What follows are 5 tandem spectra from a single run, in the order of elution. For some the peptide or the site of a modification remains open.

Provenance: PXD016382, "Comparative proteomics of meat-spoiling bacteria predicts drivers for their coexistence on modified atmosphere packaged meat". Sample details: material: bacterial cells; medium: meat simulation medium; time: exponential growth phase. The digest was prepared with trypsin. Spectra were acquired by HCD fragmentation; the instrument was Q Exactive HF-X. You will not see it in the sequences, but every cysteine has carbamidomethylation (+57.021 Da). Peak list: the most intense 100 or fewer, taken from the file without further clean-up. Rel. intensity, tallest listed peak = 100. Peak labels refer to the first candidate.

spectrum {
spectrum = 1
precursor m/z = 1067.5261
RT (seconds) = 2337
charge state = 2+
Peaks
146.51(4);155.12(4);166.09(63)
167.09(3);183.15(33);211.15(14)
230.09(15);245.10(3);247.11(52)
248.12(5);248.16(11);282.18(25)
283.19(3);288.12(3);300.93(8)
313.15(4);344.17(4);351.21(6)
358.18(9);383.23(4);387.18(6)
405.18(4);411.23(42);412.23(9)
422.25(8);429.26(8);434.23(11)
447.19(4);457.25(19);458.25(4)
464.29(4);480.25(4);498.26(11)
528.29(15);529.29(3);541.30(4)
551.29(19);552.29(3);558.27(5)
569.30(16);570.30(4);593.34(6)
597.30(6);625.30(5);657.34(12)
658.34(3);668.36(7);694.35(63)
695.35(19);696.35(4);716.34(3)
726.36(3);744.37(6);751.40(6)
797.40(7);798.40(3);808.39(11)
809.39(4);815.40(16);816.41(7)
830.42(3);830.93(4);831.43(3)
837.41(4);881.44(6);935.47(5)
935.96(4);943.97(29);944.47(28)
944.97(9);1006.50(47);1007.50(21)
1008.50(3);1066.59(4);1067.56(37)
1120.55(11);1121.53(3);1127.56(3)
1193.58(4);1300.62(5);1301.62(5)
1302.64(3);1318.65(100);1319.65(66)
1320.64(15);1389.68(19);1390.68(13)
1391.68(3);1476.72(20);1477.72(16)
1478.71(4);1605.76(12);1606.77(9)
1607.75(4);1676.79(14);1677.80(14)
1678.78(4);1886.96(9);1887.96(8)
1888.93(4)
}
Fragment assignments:
183.15: PI-CO internal
211.15: PI internal
245.10: M[+15.9949]P internal
247.11: b2
248.12: b2 isotope
248.16: y2
282.18: PIA internal
283.19: PIA internal isotope
288.12: AES internal
313.15: PTN internal
344.17: b3
358.18: M[+15.9949]PI internal
411.23: PIAE internal
412.23: PIAE internal isotope
429.26: a4
434.23: y4
447.19: PYGE internal
457.25: b4
458.25: b4 isotope
464.29: b5-CH4SO
498.26: PIAES internal
528.29: b5
529.29: b5 isotope
569.30: PIAESA internal
570.30: PIAESA internal isotope
593.34: b6-CH4SO
597.30: y5
625.30: PTNPTN internal
657.34: b6
658.34: b6 isotope
694.35: y6
695.35: y6 isotope
726.36: b7-H2O
744.37: b7
751.40: b8-CH4SO
797.40: b8-H2O
798.40: b8-H2O isotope
808.39: y7
809.39: y7 isotope
815.40: b8
816.41: b8 isotope
935.47: y18-NH3++
943.97: y18++
944.47: y18++ isotope
944.97: y18++ 2nd isotope
1006.50: y9
1007.50: y9 isotope
1008.50: y9 2nd isotope
1120.55: y10
1127.56: b11
1300.62: y12-H2O
1301.62: y12-NH3
1318.65: y12
1319.65: y12 isotope
1320.64: y12 2nd isotope
1389.68: y13
1390.68: y13 isotope
1391.68: y13 2nd isotope
1476.72: y14
1477.72: y14 isotope
1605.76: y15
1606.77: y15 isotope
1676.79: y16
1677.80: y16 isotope
1886.96: y18
1887.96: y18 isotope
Sequence: VM[+15.9949]PIAESAPTNPTNPYGETK with an M+1 precursor (confidence 0.99)
Modified residues: oxidation on M2 | Theoretical neutral mass: 2132.0096 Da | Measured neutral mass: 2133.038 Da (M+1 peak) | Residues the ladder does not order: V1-M2, P9-T10, P12-T13, G17-E18, T19-K20

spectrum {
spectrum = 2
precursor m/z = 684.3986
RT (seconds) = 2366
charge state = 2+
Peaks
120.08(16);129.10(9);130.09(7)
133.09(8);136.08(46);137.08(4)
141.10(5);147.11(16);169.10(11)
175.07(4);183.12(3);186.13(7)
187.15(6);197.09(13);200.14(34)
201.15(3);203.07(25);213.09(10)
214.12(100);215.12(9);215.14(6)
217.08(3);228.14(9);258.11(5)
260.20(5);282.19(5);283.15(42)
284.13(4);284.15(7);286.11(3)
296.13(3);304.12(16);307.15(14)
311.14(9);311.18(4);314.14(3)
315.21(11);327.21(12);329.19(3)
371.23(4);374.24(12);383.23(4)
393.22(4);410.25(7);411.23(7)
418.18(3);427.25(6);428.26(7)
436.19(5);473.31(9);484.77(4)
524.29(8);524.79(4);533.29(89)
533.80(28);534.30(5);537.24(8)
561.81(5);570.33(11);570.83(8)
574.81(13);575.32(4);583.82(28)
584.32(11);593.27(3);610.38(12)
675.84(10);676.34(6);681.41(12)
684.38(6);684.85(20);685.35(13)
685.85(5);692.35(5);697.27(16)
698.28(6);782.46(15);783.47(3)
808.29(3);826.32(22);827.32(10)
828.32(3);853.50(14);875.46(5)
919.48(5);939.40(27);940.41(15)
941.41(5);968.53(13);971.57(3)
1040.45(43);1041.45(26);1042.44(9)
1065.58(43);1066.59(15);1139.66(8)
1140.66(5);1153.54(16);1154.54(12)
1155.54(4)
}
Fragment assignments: no assignments
Sequence: no reliable match
Measured neutral mass: 1366.783 Da

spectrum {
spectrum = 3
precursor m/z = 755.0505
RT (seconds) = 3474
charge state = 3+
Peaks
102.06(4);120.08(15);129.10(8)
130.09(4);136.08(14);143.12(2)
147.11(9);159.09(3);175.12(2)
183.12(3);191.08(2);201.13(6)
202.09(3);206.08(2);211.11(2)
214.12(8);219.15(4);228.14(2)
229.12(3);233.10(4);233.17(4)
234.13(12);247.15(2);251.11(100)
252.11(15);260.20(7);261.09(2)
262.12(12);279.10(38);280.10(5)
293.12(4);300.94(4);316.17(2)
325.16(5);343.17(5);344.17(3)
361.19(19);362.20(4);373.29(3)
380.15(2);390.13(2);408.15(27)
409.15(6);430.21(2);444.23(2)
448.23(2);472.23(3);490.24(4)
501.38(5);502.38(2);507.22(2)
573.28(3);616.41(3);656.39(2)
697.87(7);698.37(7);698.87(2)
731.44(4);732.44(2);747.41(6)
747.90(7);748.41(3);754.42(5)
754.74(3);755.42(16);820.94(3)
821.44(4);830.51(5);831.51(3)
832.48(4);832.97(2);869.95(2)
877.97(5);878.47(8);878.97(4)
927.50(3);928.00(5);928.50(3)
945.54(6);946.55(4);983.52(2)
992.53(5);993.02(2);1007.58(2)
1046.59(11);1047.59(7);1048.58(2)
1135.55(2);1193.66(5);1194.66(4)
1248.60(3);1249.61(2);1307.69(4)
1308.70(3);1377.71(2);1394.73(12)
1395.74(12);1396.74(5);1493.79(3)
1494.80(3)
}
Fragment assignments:
102.06: immonium E
120.08: immonium F
129.10: y1-H2O
130.09: y1-NH3
136.08: immonium Y
147.11: y1
201.13: EV-CO internal
202.09: SN internal
211.11: EV-H2O internal
214.12: VN internal
219.15: FV-CO internal
229.12: EV internal
234.13: NF-CO internal
247.15: FV internal
251.11: a2
252.11: a2 isotope
260.20: y2
261.09: b2-H2O
262.12: NF internal
279.10: b2
280.10: b2 isotope
293.12: YE internal
325.16: EVN-H2O internal
343.17: EVN internal
344.17: EVN internal isotope
361.19: VNF internal
362.20: VNF internal isotope
373.29: y3
380.15: a3
390.13: b3-H2O
408.15: b3
409.15: b3 isotope
448.23: NFVS internal
490.24: EVNF internal
501.38: y4
502.38: y4 isotope
507.22: b4
616.41: y5
697.87: y12++
698.37: y12++ isotope
731.44: y6
732.44: y6 isotope
747.41: y13++
747.90: y13++ isotope
748.41: y13++ 2nd isotope
820.94: y14++
821.44: y14++ isotope
830.51: y7
831.51: y7 isotope
877.97: y15++
878.47: y15++ isotope
878.97: y15++ 2nd isotope
927.50: y16++
928.00: y16++ isotope
928.50: y16++ 2nd isotope
945.54: y8
946.55: y8 isotope
1046.59: y9
1047.59: y9 isotope
1048.58: y9 2nd isotope
1193.66: y10
1194.66: y10 isotope
1307.69: y11
1308.70: y11 isotope
1377.71: y12-NH3
1394.73: y12
1395.74: y12 isotope
1396.74: y12 2nd isotope
1493.79: y13
1494.80: y13 isotope
Sequence: DYEVNFVSNFTDVDDKIIK with an M+2 precursor (confidence 0.99)
Modified residues: none | Theoretical neutral mass: 2260.0899 Da | Measured neutral mass: 2262.130 Da (M+2 peak) | Residues the ladder does not order: D1-Y2

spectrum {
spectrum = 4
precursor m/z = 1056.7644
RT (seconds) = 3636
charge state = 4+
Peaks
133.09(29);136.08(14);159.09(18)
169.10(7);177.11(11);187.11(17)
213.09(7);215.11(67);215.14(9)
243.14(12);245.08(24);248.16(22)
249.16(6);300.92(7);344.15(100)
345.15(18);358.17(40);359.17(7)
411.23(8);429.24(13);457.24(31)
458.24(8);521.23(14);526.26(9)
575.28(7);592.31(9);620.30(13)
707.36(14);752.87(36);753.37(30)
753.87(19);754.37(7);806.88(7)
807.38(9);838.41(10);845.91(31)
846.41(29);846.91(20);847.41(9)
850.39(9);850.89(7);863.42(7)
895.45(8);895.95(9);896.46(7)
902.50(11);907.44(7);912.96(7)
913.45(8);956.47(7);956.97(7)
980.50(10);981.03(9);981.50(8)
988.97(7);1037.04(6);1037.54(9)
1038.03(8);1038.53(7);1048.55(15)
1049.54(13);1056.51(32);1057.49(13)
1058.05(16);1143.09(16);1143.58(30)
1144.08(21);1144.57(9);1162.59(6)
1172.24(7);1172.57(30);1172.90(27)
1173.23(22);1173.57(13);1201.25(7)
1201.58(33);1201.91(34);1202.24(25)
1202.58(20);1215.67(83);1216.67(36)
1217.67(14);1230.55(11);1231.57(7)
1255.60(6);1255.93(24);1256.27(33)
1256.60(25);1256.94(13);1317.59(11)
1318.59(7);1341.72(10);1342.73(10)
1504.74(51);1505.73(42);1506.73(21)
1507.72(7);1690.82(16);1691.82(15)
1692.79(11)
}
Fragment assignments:
136.08: immonium Y
159.09: immonium W
187.11: a2
213.09: DP internal
215.11: b2
215.14: EL-CO internal
243.14: EL internal
245.08: DE internal
248.16: y2
249.16: y2 isotope
344.15: b3
345.15: b3 isotope
358.17: DEL internal
359.17: DEL internal isotope
429.24: a4
457.24: b4
458.24: b4 isotope
521.23: DELY internal
592.31: a5
620.30: b5
707.36: y6
752.87: y13++
753.37: y13++ isotope
753.87: y13++ 2nd isotope
754.37: y13++ 3rd isotope
838.41: y7
845.91: y14++
846.41: y14++ isotope
846.91: y14++ 2nd isotope
847.41: y14++ 3rd isotope
895.45: y15++
895.95: y15++ isotope
896.46: y15++ 2nd isotope
980.50: y17++
1037.04: y18++
1037.54: y18++ isotope
1048.55: y9
1049.54: y9 isotope
1143.09: y20++
1162.59: y10
1172.24: y31+++
1172.57: y31+++ isotope
1172.90: y31+++ 2nd isotope
1173.23: y31+++ 3rd isotope
1201.25: y32+++
1201.58: y32+++ isotope
1201.91: y32+++ 2nd isotope
1202.24: y32+++ 3rd isotope
1255.60: y33+++
1255.93: y33+++ isotope
1256.27: y33+++ 2nd isotope
1256.60: y33+++ 3rd isotope
1504.74: y13
1505.73: y13 isotope
1506.73: y13 2nd isotope
1507.72: y13 3rd isotope
1690.82: y14
1691.82: y14 isotope
Sequence: VDELYSPENDRGIAFDDPDIGIVWPMNNPIMSEKDTK with an M+3 precursor (confidence 0.60); or VDELYSPEN[+0.9840]DRGIAFDDPDIGIVWPMNNPIMSEKDTK with an M+2 precursor (confidence 0.25)
Deamidation and a 13C precursor both add about 1 Da.
Measured neutral mass: 4223.028 Da (M+3 peak)

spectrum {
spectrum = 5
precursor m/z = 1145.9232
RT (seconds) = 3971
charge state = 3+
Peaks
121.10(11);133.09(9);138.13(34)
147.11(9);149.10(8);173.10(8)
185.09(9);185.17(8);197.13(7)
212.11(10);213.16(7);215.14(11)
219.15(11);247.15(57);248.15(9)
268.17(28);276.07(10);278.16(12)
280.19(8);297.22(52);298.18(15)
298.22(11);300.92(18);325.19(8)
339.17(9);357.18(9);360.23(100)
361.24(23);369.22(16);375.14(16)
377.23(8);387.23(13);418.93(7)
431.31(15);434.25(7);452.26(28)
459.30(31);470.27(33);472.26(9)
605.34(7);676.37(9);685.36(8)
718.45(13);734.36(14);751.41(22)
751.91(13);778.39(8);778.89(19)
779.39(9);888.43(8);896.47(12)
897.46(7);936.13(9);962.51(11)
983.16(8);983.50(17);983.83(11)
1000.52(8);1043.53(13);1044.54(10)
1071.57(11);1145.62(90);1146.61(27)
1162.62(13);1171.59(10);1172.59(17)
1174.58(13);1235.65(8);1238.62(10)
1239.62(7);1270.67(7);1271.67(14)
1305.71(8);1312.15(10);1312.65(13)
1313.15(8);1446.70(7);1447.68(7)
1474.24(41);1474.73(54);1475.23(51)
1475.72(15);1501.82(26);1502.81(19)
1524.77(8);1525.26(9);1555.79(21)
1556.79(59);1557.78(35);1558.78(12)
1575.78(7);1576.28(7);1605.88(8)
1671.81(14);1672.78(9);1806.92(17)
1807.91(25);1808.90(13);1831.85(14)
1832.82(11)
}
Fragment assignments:
147.11: y1
173.10: b2
268.17: b3-H2O
325.19: PNL internal
360.23: y4
361.24: y4 isotope
369.22: b4-H2O
387.23: b4
459.30: y5
470.27: b5-H2O
472.26: PNLF internal
718.45: y7
751.41: y14++
751.91: y14++ isotope
962.51: y9
1162.62: y11
1238.62: y23++
1312.15: y24++
1312.65: y24++ isotope
1313.15: y24++ 2nd isotope
1474.24: y27++
1474.73: y27++ isotope
1475.23: y27++ 2nd isotope
1475.72: y27++ 3rd isotope
1501.82: y14
1524.77: y28++
1525.26: y28++ isotope
Sequence: ATITTPNLFEASQLAEMDPLETVEDMKVAAAK with an M+1 precursor (confidence 0.90)
Modified residues: none | Theoretical neutral mass: 3433.6997 Da | Measured neutral mass: 3434.748 Da (M+1 peak) | Residues the ladder does not order: A1-T2, I3-T4, P6-L8, E10-D18, P19-E21, T22-V23, E24-D25, M26-K27